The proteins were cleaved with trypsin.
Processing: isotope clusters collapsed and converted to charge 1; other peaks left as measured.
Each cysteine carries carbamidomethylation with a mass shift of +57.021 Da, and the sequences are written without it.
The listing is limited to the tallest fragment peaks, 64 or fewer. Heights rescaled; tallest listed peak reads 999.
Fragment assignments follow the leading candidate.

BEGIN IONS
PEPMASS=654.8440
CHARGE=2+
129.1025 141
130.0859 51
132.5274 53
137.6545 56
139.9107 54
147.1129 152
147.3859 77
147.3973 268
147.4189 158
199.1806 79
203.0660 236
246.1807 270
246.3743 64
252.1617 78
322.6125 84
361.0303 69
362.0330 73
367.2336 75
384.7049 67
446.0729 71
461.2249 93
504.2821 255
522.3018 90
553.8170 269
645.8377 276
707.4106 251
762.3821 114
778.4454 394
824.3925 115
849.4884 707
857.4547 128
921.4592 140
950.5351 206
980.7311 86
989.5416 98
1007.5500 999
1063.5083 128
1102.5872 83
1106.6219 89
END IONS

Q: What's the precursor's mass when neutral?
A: Neutral mass: 1307.673 Da; formula: (m/z − 1.00728) × 2.

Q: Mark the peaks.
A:
y10 1007.5500
y8 849.4884
y7 778.4454
parent-18(2+) 645.8377
y2 246.1807
y11(2+) 553.8170
y10(2+) 504.2821
y6 707.4106
b2 203.0660
y9 950.5351
y1 147.1129
y1-18 129.1025
b11 1063.5083
y10-18 989.5416
y4 522.3018
y11 1106.6219
y1-17 130.0859

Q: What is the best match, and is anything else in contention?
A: SDVGTAAGKFEVK
Chance of being right: 99%